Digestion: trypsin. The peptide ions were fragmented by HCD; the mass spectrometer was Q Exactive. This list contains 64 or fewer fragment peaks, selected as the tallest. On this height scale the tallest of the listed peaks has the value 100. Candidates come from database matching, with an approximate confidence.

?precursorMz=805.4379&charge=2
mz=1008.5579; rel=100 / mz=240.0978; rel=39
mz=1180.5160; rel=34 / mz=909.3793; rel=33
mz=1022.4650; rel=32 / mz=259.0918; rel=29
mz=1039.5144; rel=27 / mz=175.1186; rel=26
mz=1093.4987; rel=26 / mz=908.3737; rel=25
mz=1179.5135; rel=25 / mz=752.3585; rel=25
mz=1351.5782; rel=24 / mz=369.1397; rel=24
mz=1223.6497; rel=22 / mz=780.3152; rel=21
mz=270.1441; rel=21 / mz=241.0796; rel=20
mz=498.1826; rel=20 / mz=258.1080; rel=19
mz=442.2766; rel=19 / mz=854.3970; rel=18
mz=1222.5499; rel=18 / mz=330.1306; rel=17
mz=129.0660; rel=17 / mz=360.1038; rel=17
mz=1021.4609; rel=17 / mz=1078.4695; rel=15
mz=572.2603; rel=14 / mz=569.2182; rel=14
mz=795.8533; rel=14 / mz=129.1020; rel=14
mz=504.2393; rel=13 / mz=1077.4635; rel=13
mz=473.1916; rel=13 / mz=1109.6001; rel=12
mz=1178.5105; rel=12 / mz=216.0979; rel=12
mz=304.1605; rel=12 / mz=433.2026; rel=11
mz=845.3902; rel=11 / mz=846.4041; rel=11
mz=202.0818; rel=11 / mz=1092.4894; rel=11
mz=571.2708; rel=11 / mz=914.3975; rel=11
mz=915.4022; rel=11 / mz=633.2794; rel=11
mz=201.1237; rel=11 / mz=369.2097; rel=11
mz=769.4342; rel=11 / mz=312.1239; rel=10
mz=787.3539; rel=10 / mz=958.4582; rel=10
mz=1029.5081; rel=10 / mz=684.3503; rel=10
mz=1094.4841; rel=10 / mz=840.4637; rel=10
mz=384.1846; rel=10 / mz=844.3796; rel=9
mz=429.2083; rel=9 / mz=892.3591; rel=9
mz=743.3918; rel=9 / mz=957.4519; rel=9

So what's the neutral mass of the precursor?
M = (m/z − 1.00728) × 2 = 1608.861 Da.

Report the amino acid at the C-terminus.
Arginine, R.

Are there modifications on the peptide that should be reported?
No reportable modification.

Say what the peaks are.
mz,ion
1008.5579,y11+
175.1186,y1+
1223.6497,y13+
270.1441,b3-H2O+
442.2766,y4+
1109.6001,y12+
201.1237,b2+
369.2097,b4-H2O+
769.4342,y8+
840.4637,y9+
384.1846,int. NTPA

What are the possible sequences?
1. VTSVNTPAAANAAPVAR [high]

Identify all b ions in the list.
b2.

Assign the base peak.
Peak at m/z 1008.5579, assigned y11+: the last 11 residues (PAAANAAPVAR), charge 1+.

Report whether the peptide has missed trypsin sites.
No site was missed.